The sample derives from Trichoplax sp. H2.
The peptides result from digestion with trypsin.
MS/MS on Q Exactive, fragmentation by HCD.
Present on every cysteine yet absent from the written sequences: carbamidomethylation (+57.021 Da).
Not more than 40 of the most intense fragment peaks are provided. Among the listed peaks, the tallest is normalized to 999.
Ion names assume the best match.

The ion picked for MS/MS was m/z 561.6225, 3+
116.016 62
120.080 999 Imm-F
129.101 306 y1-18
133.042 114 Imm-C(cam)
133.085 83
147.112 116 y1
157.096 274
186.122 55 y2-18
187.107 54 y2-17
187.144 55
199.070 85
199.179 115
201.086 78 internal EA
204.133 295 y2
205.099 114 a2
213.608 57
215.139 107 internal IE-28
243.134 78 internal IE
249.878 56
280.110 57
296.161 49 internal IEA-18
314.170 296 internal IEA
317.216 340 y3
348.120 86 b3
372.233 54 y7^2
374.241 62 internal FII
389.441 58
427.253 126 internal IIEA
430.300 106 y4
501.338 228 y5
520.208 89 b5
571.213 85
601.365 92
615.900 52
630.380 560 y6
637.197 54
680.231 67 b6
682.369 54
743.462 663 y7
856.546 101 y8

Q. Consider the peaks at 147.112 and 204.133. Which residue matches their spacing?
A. The gap is 57.021, which matches glycine (G), residue mass 57.021.

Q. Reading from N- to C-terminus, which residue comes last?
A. Lysine (K).

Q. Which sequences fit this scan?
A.
#1 TMDTACFIIEALLGK	0.99